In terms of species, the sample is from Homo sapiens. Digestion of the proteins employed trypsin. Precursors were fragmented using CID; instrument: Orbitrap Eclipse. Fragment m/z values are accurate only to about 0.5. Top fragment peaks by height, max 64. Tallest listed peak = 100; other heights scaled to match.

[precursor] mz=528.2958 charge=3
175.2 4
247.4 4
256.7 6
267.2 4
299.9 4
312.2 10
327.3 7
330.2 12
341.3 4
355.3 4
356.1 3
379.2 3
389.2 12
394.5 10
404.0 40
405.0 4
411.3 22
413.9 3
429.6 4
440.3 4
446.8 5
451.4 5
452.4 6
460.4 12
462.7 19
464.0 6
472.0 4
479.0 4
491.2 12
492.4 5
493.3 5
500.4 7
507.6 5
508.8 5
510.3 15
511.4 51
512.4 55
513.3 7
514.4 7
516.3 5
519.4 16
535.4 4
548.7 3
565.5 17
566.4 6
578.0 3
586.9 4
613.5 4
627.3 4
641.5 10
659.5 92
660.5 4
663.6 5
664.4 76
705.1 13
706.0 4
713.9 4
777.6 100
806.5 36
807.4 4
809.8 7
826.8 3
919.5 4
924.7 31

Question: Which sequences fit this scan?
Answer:
#1 [+304.2071]-VMELFFTVHR (firm, 99%)

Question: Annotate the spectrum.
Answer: b4 at 777.6, y5 at 659.5, b3 at 664.4, y4 at 512.4, y6^2 at 404.0, y6 at 806.5, b5 at 924.7, y3 at 411.3, b5^2 at 462.7, b9^2 at 705.1, y5^2 at 330.2, y7^2 at 460.4, y2 at 312.2, y4+i at 513.3, y1 at 175.2, b7^2 at 586.9, b2 at 535.4, y6+i at 807.4, y7 at 919.5, y5+i at 660.5

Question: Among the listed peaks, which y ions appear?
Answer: y1, y2, y3, y4, y5, y6 and y7.